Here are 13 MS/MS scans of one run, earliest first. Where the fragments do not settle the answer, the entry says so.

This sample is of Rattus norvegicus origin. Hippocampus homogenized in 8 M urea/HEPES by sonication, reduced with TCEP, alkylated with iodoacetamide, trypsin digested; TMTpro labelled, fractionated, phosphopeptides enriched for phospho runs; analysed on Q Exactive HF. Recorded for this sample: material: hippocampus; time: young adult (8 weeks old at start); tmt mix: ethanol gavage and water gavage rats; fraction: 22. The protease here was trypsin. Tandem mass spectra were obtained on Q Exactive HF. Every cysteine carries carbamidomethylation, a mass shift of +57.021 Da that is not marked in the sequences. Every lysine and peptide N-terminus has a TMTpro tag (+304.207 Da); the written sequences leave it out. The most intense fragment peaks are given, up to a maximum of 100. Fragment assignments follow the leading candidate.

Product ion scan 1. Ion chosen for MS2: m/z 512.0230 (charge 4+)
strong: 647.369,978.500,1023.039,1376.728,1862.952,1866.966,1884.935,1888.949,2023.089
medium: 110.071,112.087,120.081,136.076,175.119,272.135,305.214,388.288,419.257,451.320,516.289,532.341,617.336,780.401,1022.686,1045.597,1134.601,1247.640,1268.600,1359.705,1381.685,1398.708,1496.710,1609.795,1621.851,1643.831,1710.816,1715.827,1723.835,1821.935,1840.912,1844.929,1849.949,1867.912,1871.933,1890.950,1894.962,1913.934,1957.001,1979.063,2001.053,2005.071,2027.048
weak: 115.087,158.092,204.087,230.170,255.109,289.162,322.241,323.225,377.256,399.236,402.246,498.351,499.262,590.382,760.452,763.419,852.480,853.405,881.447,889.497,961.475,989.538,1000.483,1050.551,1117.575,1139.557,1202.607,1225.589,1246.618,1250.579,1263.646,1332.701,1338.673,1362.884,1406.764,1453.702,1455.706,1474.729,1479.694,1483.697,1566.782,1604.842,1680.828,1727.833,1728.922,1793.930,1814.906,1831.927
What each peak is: 175.119 = y1 +R; 289.162 = y2 +N; 402.246 = y3 +L; 516.289 = y4 +N; 617.336 = y5 +T; 780.401 = y6 +Y; 881.447 = y7 +T; 978.500 = y8 +P; 1134.601 = y9 +R; 1398.708 = y11 +IE(+21.98); 419.257 = b1 +N; 532.341 = b2 +L; 647.369 = b3 +D; 760.452 = b4 +I; 1643.831 = b11; 158.092 = y1-NH3; 272.135 = y2-NH3; 499.262 = y4-NH3; 961.475 = y8-NH3; 1117.575 = y9-NH3; 1268.600 = y10-NH3; 1381.685 = y11-NH3; 1496.710 = y12-NH3; 1609.795 = y13-NH3; 1050.551 = b6-NH3; 1023.039 = precursor^2+; 112.087 = imm R-NH3; 136.076 = imm Y; 305.214 = tag ion
Best hit: NLDIERPTYTNLNR + a sodium ion in place of a proton (+21.982 Da) (site open), probability 0.90
Observed mass: 2044.063 Da

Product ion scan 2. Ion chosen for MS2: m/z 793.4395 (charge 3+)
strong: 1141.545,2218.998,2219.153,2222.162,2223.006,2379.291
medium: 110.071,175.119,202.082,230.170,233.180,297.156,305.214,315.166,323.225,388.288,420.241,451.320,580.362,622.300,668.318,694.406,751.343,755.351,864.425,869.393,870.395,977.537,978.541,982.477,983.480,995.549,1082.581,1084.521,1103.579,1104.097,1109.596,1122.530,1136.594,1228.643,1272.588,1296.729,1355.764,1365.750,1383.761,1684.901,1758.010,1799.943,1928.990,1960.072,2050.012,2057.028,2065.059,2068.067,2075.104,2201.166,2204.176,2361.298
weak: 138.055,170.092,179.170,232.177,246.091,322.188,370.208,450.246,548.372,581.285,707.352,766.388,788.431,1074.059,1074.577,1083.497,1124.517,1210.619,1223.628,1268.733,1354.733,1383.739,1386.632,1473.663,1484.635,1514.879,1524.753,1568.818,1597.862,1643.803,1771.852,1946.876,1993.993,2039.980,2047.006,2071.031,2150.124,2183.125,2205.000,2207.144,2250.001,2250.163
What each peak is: 451.320 = y1 +K; 580.362 = y2 +E; 694.406 = y3 +N; 995.549 = y5 +W(+15.99)V; 1082.581 = y6 +S; 1514.879 = y7 +K; 420.241 = b1 +D; 622.300 = b3 +SD; 751.343 = b4 +E; 864.425 = b5 +L; 1296.729 = b6 +K; 1383.761 = b7 +S; 1684.901 = b9 +W(+15.99)V; 977.537 = y5-H2O; 1365.750 = b7-H2O; 1568.818 = b8-NH3; 1268.733 = a6; 1355.764 = a7; 305.214 = tag ion; 978.541 = y5-H2O isotope
Best hit: DSDELKSW(+15.99)VNEK, probability 0.75; or another sequence or form, probability 0.25
Observed mass: 2377.297 Da

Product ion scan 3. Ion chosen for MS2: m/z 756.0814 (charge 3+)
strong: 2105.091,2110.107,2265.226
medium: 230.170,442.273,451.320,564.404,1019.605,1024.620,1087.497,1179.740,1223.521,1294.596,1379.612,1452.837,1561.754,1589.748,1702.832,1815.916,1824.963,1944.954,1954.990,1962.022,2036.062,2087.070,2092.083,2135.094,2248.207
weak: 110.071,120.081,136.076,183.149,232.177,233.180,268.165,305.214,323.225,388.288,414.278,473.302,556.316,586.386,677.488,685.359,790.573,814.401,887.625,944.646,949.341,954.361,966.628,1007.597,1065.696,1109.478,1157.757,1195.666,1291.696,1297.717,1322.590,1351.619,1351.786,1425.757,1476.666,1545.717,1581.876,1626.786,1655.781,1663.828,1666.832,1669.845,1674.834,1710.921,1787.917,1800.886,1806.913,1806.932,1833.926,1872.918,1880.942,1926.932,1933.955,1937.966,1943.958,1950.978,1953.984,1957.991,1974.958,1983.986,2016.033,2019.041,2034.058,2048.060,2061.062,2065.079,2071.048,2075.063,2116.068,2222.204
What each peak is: 451.320 = y1 +K; 564.404 = y2 +I; 677.488 = y3 +I; 790.573 = y4 +L; 887.625 = y5 +P; 944.646 = y6 +G; 1157.757 = y8 +NV; 1351.786 = y10 +GD(+21.98); 1452.837 = y11 +T; 1581.876 = y12 +E; 1710.921 = y13 +E; 1824.963 = y14 +N; 442.273 = b1 +H; 556.316 = b2 +N; 685.359 = b3 +E; 814.401 = b4 +E; 1109.478 = b7 +TGD(+21.98); 1223.521 = b8 +N; 1322.590 = b9 +V; 1379.612 = b10 +G; 1476.666 = b11 +P; 1589.748 = b12 +L; 1702.832 = b13 +I; 1815.916 = b14 +I; 414.278 = a1; 1294.596 = a9; 1351.619 = a10; 1561.754 = a12; 1674.834 = a13; 1787.917 = a14; 268.165 = internal GPL; 110.071 = imm H; 305.214 = tag ion
Best hit: HNEETGDNVGPLIIK + a sodium ion in place of a proton (+21.982 Da) (site open), probability 0.90
Protein's organism: Rattus norvegicus
Observed mass: 2265.222 Da

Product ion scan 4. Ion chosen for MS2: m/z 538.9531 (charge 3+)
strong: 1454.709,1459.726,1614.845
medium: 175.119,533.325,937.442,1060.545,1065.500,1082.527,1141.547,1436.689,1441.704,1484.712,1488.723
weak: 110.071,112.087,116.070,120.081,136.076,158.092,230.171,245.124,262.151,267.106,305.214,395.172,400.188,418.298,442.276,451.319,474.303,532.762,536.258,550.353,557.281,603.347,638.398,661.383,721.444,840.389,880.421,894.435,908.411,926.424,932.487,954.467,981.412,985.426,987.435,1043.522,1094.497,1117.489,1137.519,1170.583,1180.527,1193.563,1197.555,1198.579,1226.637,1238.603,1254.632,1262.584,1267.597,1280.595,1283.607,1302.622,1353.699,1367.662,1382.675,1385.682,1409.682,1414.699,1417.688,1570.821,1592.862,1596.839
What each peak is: 175.119 = y1 +R; 262.151 = y2 +S; 474.303 = y4 +IV; 954.467 = y8; 1082.527 = y9 +Q; 1197.555 = y10 +D; 418.298 = b1 +L; 533.325 = b2 +D; 661.383 = b3 +Q; 1141.547 = b7; 1254.632 = b8 +I; 1353.699 = b9 +V; 158.092 = y1-NH3; 245.124 = y2-NH3; 840.389 = y7-NH3; 937.442 = y8-NH3; 1065.500 = y9-NH3; 532.762 = y9-H2O^2+; 1180.527 = y10-NH3; 1226.637 = a8; 1614.845 = precursor; 112.087 = imm R-NH3; 305.214 = tag ion
Best hit: LDQPMTEIVSR plus a sodium ion in place of a proton (+21.982 Da), site not determined, probability 0.90
Observed mass: 1613.837 Da

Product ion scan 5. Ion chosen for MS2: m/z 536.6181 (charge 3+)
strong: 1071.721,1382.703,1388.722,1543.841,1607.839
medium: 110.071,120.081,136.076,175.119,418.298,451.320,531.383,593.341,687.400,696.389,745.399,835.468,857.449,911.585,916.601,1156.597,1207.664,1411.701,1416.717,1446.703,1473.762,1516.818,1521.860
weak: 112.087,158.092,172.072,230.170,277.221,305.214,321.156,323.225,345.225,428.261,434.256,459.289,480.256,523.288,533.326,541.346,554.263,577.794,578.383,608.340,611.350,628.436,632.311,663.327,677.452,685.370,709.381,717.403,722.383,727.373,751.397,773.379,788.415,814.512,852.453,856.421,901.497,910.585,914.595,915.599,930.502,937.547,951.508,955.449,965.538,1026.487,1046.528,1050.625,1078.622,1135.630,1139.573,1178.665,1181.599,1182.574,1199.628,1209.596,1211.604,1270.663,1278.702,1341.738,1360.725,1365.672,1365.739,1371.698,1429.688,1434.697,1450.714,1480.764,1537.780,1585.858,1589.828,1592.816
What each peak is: 175.119 = y1 +R; 480.256 = y4 +AAY; 593.341 = y5 +I; 722.383 = y6 +E; 835.468 = y7 +I; 1156.597 = y10 +ALD(+21.98); 523.288 = b2 +M(+15.99)A; 773.379 = b4 +LD(+21.98); 1199.628 = b8; 1270.663 = b9 +A; 158.092 = y1-NH3; 321.156 = y2-NH3; 955.449 = y8-NH3; 1139.573 = y10-NH3; 459.289 = b2-CH4SO; 709.381 = b4-CH4SO; 951.508 = b6-CH4SO; 1135.630 = b8-CH4SO; 1607.839 = precursor; 112.087 = imm R-NH3; 136.076 = imm Y; 305.214 = tag ion
Best hit: M(+15.99)ALDIEIAAYR with a sodium ion in place of a proton (+21.982 Da); the site is not settled, probability 0.40; or another sequence or form, probability 0.60
Observed mass: 1606.832 Da

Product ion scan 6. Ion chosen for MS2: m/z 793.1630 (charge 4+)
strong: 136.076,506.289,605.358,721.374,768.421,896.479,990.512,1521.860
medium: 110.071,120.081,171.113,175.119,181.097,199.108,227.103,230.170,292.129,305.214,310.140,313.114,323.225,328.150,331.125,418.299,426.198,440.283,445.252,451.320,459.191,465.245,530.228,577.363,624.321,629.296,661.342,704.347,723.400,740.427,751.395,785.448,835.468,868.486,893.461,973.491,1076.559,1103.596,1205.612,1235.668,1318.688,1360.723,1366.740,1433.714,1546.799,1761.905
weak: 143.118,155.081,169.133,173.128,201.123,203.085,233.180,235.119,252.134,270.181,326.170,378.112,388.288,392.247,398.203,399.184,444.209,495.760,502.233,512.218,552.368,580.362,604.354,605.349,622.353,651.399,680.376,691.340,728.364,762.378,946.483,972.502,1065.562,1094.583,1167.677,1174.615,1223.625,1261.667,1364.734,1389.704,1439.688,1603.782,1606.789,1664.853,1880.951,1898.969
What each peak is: 175.119 = y1 +R; 624.321 = y6; 721.374 = y7 +P; 893.461 = y9 +TA; 990.512 = y10 +P; 495.760 = y10^2+; 1103.596 = y11 +I; 1261.667 = y13 +GT; 1318.688 = y14 +G; 1433.714 = y15 +N(+0.98); 1546.799 = y16 +L; 1389.704 = y27^2+; 392.247 = b1 +S; 506.289 = b2 +N; 605.358 = b3 +V; 768.421 = b4 +Y; 896.479 = b5 +Q; 1094.583 = b7 +PT; 1223.625 = b8 +E; 704.347 = y7-NH3; 972.502 = y10-H2O; 973.491 = y10-NH3; 751.395 = b4-NH3; 1205.612 = b8-H2O; 577.363 = a3; 740.427 = a4; 868.486 = a5; 143.118 = internal AV-CO; 171.113 = internal AV; 181.097 = internal PT-H2O; 199.108 = internal PT; 203.085 = internal MA; 270.181 = internal AVV; 292.129 = internal YQ; 310.140 = internal PTE-H2O; 328.150 = internal PTE; 331.125 = internal N(+0.98)GGT; 459.191 = internal PTEM; 530.228 = internal PTEMA; 629.296 = internal PTEMAV; 110.071 = imm H; 136.076 = imm Y; 305.214 = tag ion
Best hit: SNVYQPTEMAVVLN(+0.98)GGTIPTAPPSHAGR, probability 0.90
Protein's organism: Rattus norvegicus
Observed mass: 3168.623 Da

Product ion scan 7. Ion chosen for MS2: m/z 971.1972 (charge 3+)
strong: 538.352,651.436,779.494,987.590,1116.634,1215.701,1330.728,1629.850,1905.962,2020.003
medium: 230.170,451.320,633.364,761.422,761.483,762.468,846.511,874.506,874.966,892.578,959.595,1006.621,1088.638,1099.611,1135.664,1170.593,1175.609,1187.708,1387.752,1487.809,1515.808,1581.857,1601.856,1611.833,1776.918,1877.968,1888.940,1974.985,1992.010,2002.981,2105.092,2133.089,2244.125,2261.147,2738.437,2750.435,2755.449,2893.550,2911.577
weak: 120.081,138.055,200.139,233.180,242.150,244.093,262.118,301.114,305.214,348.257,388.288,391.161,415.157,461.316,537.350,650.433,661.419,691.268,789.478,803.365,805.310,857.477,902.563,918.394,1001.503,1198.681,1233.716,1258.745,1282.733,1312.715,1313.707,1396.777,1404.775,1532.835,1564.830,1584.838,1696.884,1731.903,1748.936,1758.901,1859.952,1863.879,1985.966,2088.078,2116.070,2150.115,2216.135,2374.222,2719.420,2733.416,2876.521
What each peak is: 451.320 = y1 +K; 538.352 = y2 +S; 651.436 = y3 +L; 779.494 = y4 +Q; 892.578 = y5 +I; 1006.621 = y6 +N; 1135.664 = y7 +E; 1282.733 = y8 +F; 1396.777 = y9 +N; 1581.857 = y11 +GQ; 1696.884 = y12 +N(+0.98); 461.316 = b1 +R; 633.364 = b3 +GD; 761.422 = b4 +Q; 874.506 = b5 +I; 987.590 = b6 +L; 1116.634 = b7 +E; 1215.701 = b8 +V; 1330.728 = b9 +N(+0.98); 1387.752 = b10 +G; 1515.808 = b11 +Q; 1629.850 = b12 +N; 1776.918 = b13 +F; 1905.962 = b14 +E; 2020.003 = b15 +N; 2133.089 = b16 +I; 2261.147 = b17 +Q; 2374.222 = b18 +L; 761.483 = y4-H2O; 762.468 = y4-NH3; 1564.830 = y11-NH3; 857.477 = b5-NH3; 1099.611 = b7-NH3; 1198.681 = b8-NH3; 1312.715 = b9-H2O; 1313.707 = b9-NH3; 1611.833 = b12-H2O; 1758.901 = b13-H2O; 1888.940 = b14-NH3; 2002.981 = b15-NH3; 1001.503 = b15-H2O^2+; 2116.070 = b16-NH3; 2244.125 = b17-NH3; 846.511 = a5; 959.595 = a6; 1088.638 = a7; 1187.708 = a8; 1487.809 = a11; 1601.856 = a12; 1748.936 = a13; 1877.968 = a14; 1992.010 = a15; 2105.092 = a16; 2911.577 = precursor; 242.150 = internal QI; 244.093 = internal DQ; 262.118 = internal NF; 301.114 = internal GDQ; 391.161 = internal NFE; 415.157 = internal N(+0.98)GQN; 120.081 = imm F; 305.214 = tag ion
Best hit: RGDQILEVN(+0.98)GQNFENIQLSK, probability 0.99
Protein's organism: Rattus norvegicus
Observed mass: 2910.570 Da

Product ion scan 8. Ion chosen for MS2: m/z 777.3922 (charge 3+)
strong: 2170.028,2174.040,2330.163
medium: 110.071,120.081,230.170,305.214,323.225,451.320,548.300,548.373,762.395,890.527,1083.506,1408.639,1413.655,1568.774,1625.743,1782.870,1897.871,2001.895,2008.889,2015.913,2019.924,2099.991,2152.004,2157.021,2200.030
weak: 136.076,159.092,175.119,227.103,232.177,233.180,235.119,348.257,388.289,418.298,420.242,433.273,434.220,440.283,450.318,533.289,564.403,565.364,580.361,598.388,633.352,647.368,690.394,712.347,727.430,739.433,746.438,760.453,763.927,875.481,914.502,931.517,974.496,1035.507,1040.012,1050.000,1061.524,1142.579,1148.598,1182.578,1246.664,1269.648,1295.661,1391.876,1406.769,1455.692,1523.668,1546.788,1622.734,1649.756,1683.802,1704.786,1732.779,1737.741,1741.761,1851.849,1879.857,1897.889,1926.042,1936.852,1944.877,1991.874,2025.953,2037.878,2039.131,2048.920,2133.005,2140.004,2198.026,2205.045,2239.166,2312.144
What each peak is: no assignments
Best hit: unidentified
Observed mass: 2329.155 Da

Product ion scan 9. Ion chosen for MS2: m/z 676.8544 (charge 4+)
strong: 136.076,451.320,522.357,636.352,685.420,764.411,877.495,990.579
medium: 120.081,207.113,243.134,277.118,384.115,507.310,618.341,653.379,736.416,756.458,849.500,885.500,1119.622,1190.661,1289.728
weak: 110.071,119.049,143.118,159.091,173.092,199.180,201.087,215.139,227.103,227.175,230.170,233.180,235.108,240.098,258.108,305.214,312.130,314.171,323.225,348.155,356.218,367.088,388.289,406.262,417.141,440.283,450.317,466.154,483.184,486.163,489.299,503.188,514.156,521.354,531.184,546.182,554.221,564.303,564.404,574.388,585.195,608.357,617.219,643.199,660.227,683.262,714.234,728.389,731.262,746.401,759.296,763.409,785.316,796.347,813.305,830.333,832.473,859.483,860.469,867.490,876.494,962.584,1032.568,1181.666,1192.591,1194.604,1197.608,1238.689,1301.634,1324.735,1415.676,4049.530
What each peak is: 451.320 = y1 +K; 522.357 = y2 +A; 685.420 = y3 +Y; 756.458 = y4 +A; 885.500 = y5 +E; 1032.568 = y6 +F; 1301.634 = y9 +N(-17.03)GD; 1415.676 = y10 +N; 406.262 = b1 +T; 507.310 = b2 +T; 636.352 = b3 +E; 764.411 = b4 +Q; 877.495 = b5 +L; 990.579 = b6 +I; 1119.622 = b7 +E; 1190.661 = b8 +A; 1289.728 = b9 +V; 867.490 = y5-H2O; 489.299 = b2-H2O; 618.341 = b3-H2O; 746.401 = b4-H2O; 859.483 = b5-H2O; 860.469 = b5-NH3; 608.357 = a3; 736.416 = a4; 849.500 = a5; 962.584 = a6; 173.092 = internal EA-CO; 199.180 = internal LI-CO; 201.087 = internal EA; 207.113 = internal AY-CO; 215.139 = internal IE-CO; 227.175 = internal LI; 235.108 = internal AY; 240.098 = internal EQ-H2O; 243.134 = internal IE; 258.108 = internal EQ; 277.118 = internal FE; 314.171 = internal IEA; 348.155 = internal FEA; 356.218 = internal LIE; 384.115 = internal NN(-17.03)GD; 417.141 = internal N(-17.03)GDF; 120.081 = imm F; 136.076 = imm Y; 305.214 = tag ion
Best hit: TTEQLIEAVNN(-17.03)GDFEAYAK, probability 0.40; or TTEQLIEAVN(-17.03)NGDFEAYAK, probability 0.30; or another sequence or form, probability 0.30
The site of the modification is ambiguous.
Observed mass: 2703.388 Da

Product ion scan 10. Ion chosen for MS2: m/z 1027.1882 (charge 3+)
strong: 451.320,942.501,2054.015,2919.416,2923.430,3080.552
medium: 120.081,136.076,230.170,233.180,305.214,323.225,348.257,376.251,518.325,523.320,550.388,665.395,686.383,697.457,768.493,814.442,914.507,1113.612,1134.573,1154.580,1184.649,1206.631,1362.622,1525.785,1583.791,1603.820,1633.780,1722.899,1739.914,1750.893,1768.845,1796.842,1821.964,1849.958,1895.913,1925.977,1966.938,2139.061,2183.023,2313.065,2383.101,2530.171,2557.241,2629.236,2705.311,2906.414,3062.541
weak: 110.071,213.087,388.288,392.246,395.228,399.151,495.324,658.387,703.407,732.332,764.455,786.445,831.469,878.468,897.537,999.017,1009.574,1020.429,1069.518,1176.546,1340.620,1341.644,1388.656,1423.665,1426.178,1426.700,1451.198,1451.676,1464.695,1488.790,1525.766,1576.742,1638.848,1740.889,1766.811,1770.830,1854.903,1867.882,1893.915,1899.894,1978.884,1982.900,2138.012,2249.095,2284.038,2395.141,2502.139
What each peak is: no assignments
Best hit: none found
Observed mass: 3078.543 Da

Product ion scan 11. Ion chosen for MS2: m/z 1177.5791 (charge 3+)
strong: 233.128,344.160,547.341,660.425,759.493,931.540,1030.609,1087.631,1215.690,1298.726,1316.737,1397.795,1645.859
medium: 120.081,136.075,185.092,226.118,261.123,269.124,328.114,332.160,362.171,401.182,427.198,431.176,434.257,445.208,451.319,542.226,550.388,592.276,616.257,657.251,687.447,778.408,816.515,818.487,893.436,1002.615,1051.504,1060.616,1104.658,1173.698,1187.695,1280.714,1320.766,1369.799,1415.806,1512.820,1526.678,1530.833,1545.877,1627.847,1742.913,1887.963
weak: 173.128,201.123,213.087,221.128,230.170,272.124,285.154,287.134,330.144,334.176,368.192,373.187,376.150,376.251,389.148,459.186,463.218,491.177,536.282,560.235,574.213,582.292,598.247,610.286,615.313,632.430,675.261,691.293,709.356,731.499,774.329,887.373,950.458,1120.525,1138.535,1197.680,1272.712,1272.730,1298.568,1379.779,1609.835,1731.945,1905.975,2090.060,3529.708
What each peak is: 451.319 = y1 +K; 550.388 = y2 +V; 687.447 = y3 +H; 818.487 = y4 +M; 1060.616 = y6 +EL; 1173.698 = y7 +L; 1320.766 = y8 +F; 1545.877 = y10 +PQ; 1731.945 = y12 +GE; 376.251 = b1 +A; 536.282 = b2 +C; 778.408 = b4 +IE; 893.436 = b5 +N(+0.98); 950.458 = b6 +G; 1051.504 = b7 +T; 1138.535 = b8 +S; 1298.568 = b9 +C; 1526.678 = b11 +ID; 1120.525 = b8-H2O; 120.081 = imm F
Best hit: ACIEN(+0.98)GTSCIDICGEPQFLELMHVK, probability 0.90
Protein's organism: Rattus norvegicus
Observed mass: 3529.715 Da

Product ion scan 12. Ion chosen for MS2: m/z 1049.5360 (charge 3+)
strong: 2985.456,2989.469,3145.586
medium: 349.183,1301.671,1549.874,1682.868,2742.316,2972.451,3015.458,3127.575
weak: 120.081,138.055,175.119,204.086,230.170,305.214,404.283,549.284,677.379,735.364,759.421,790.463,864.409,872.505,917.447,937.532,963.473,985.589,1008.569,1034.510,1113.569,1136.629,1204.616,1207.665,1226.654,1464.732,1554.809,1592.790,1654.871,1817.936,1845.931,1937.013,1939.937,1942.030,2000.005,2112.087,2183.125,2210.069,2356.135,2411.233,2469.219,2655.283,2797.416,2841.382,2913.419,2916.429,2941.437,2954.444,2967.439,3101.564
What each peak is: 175.119 = y1 +R; 349.183 = y3 +SS; 735.364 = y7; 864.409 = y8 +E; 963.473 = y9 +V; 1034.510 = y10 +A; 1204.616 = y12 +GI; 1301.671 = y13 +P; 1464.732 = y14 +Y; 1592.790 = y15 +Q; 1939.937 = y18 +PVE(+21.98); 2210.069 = y21 +AQA; 404.283 = b1 +V; 677.379 = b4 +SGE; 790.463 = b5 +L; 937.532 = b6 +F; 1008.569 = b7 +A; 1136.629 = b8 +Q; 1207.665 = b9 +A; 1554.809 = b12 +PVE(+21.98); 1682.868 = b13 +Q; 1845.931 = b14 +Y; 2000.005 = b16 +PG; 1654.871 = a13; 1817.936 = a14; 120.081 = imm F; 305.214 = tag ion
Best hit: VSGELFAQAPVEQYPGIAVETVADSSR with a sodium ion in place of a proton (+21.982 Da); the site is not settled, probability 0.90
Protein's organism: Rattus norvegicus
Observed mass: 3145.586 Da

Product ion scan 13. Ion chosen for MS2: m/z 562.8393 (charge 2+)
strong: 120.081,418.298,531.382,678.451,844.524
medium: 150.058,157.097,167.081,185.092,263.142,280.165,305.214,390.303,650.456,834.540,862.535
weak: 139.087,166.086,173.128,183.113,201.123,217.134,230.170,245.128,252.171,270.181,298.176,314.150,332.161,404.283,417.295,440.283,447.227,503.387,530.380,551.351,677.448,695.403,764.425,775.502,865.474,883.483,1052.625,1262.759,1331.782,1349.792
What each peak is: 150.058 = y1 +M; 263.142 = y2 +I; 447.227 = y4 +PS; 418.298 = b1 +I; 531.382 = b2 +I; 678.451 = b3 +F; 775.502 = b4 +P; 862.535 = b5 +S; 332.161 = y3-H2O; 844.524 = b5-H2O; 390.303 = a1; 503.387 = a2; 650.456 = a3; 834.540 = a5; 157.097 = internal PS-CO; 167.081 = internal PS-H2O; 173.128 = internal SI-CO; 183.113 = internal SI-H2O; 185.092 = internal PS; 201.123 = internal SI; 217.134 = internal FP-CO; 245.128 = internal FP; 280.165 = internal PSI-H2O; 298.176 = internal PSI; 120.081 = imm F; 305.214 = tag ion
Best hit: IIFPSIM, probability 0.99
Observed mass: 1123.664 Da
Cleavage: one end was not made by the enzyme